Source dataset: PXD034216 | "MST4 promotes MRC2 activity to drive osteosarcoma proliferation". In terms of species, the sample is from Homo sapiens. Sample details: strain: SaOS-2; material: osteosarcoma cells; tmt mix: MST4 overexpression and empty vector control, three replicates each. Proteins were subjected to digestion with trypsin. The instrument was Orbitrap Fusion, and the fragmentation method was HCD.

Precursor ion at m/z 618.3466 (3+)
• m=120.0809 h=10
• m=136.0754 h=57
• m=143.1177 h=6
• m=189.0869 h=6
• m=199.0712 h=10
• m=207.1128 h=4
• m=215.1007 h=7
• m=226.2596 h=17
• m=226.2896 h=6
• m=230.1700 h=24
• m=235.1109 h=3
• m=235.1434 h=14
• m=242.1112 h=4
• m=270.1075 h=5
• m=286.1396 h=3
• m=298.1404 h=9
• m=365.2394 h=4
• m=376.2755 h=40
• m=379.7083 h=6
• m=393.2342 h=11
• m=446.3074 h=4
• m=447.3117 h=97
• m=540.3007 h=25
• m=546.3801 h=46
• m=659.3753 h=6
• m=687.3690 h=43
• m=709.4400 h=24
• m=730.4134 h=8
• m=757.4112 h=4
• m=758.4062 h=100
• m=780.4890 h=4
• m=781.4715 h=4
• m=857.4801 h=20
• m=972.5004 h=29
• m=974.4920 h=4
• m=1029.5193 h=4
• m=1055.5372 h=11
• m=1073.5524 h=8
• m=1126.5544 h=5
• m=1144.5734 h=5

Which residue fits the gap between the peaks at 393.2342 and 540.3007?
The residue matching the gap of 147.0665 is phenylalanine (F), residue mass 147.0684.

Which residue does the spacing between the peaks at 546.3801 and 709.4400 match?
It works out to 163.0599, which fits tyrosine (Y) (residue mass 163.0633).

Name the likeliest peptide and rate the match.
{"[TMT6plex]-YFFAVDTAYVAK[TMT6plex]": "99%"}

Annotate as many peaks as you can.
[(120.0809, "imm F"), (136.0754, "imm Y"), (215.1007, "internal-VD"), (230.1700, "whole tag"), (286.1396, "internal-AVD"), (365.2394, "a1"), (376.2755, "y1"), (393.2342, "b1"), (447.3117, "y2"), (540.3007, "b2"), (546.3801, "y3"), (659.3753, "a3"), (687.3690, "b3"), (709.4400, "y4"), (730.4134, "a4"), (758.4062, "b4"), (857.4801, "b5"), (972.5004, "b6"), (1055.5372, "b7-H2O"), (1073.5524, "b7")]

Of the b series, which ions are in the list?
b1, b2, b3, b4, b5, b6 and b7.

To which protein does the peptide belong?
Protein YIF1A (YIF1A, O95070), residues 93 to 104.